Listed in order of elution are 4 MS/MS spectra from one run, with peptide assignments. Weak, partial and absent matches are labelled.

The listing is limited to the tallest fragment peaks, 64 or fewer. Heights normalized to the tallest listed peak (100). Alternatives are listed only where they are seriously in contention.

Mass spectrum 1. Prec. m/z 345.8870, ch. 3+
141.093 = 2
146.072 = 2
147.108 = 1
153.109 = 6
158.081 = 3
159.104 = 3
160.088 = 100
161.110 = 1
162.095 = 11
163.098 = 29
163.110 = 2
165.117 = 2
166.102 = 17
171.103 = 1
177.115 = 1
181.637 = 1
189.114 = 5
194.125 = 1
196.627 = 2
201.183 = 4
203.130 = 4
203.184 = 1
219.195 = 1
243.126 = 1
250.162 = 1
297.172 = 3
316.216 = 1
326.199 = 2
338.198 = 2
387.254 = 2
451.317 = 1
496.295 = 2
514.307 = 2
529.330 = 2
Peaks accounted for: none
Rank 1: no reliable match

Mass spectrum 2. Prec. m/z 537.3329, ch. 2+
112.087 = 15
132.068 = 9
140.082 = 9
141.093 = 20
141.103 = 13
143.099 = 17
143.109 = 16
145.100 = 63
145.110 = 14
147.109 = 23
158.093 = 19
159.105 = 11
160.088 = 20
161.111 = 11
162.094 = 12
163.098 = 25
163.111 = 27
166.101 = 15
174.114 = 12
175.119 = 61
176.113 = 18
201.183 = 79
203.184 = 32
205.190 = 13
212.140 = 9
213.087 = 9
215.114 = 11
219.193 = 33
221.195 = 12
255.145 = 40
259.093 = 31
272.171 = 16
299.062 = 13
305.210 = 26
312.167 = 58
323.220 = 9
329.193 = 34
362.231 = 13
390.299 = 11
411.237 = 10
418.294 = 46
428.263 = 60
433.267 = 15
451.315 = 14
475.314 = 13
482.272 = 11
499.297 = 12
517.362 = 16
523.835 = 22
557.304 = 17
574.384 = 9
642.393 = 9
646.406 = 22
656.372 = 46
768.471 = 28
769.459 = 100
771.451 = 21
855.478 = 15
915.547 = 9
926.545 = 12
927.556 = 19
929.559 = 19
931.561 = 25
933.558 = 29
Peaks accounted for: none
Rank 1: unidentified

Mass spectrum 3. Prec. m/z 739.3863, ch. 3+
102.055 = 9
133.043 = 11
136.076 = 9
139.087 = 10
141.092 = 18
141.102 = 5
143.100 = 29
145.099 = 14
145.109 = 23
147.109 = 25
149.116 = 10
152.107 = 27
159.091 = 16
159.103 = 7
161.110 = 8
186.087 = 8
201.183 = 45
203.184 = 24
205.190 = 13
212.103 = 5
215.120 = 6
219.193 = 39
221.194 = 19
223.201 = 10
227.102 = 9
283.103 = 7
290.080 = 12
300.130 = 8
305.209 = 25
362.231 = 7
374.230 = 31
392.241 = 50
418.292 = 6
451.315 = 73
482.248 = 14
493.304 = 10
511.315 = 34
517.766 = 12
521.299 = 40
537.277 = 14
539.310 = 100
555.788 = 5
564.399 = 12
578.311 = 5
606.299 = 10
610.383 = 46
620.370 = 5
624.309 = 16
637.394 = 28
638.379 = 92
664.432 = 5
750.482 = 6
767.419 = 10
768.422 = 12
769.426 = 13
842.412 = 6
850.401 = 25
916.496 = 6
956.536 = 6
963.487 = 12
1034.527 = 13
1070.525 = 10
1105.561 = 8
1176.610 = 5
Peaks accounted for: none
Rank 1: unknown

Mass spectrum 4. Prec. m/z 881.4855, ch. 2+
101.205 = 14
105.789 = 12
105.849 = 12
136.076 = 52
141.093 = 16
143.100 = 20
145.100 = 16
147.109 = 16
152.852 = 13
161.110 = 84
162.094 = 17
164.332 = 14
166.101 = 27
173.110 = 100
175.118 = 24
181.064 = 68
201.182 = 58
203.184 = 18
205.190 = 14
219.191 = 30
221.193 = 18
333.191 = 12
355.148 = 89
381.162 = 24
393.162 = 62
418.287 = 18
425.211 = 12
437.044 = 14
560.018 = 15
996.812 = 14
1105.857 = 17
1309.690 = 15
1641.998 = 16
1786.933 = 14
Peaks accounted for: none
Rank 1: no peptide assigned

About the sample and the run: The specimen is from Microcystis aeruginosa. Sample details: strain: FACHB-905; material: cells; medium: BG-11 with varied phosphorus; time: 7 days; mixed conditions: phosphorus 5.4 mg/L (2 replicates), 0.054 mg/L (3 replicates), 0 mg/L (3 replicates); fraction: SCX fraction 5. Enzyme used for proteolysis: trypsin. Mass spectrometer Q Exactive HF, fragmentation HCD.